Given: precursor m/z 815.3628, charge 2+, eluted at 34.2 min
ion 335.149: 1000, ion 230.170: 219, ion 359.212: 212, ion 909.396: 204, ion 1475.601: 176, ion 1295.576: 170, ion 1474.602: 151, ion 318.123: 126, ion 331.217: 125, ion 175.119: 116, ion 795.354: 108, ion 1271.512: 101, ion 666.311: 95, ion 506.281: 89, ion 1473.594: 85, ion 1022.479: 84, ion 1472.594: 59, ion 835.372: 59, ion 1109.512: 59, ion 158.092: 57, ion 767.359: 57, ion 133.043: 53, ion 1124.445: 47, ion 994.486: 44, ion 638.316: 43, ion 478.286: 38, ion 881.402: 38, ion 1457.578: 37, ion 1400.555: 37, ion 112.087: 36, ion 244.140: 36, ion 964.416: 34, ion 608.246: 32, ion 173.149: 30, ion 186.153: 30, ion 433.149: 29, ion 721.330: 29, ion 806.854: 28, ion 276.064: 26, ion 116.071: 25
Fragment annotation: 175.119 -> y1 +R | 335.149 -> y2 +C(cam) | 608.246 -> y5 +SAD | 721.330 -> y6 +L | 835.372 -> y7 +N | 964.416 -> y8 +E | 1124.445 -> y9 +C(cam) | 1271.512 -> y10 +F | 359.212 -> b1 +(tmt)-E | 506.281 -> b2 +F | 666.311 -> b3 +C(cam) | 795.354 -> b4 +E | 909.396 -> b5 +N | 1022.479 -> b6 +L | 1109.512 -> b7 +S | 1295.576 -> b9 +AD | 158.092 -> y1-17 | 318.123 -> y2-17 | 433.149 -> y3-17 | 331.217 -> a1 | 478.286 -> a2 | 638.316 -> a3 | 767.359 -> a4 | 881.402 -> a5 | 994.486 -> a6 | 806.854 -> parent-17^2+ | 276.064 -> internal DC(cam) | 112.087 -> Imm-R-17 | 133.043 -> Imm-C(cam) | 230.170 -> cleaved tag
Potential peptides: {"(tmt)-EFC(cam)ENLSADC(cam)R": "high, 99%"}
PTMs: a TMT 6/10/11-plex tag on the N-terminus, carbamidomethylation on C3 and carbamidomethylation on C10
Molecular formula: C63[13C]4H105N18[15N]O24S2
Theoretical neutral mass: 1628.7126 Da
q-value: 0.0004
Source protein: Protein phosphatase 2 scaffold subunit A alpha (Ppp2r1a, A0ABK0M661)
Position in protein: 308-318
Taxon: Rattus norvegicus
Precursor neutral mass: 1628.711 Da

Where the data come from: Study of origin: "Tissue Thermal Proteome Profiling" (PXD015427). The sample material stems from Rattus norvegicus. Heated tissue or blood lysates processed with modified SP3, trypsin digestion, TMT10 labelling; shotgun LC-MS/MS on Q Exactive and Orbitrap Fusion Lumos. Peptides were generated by digestion with trypsin. Fragmentation by HCD.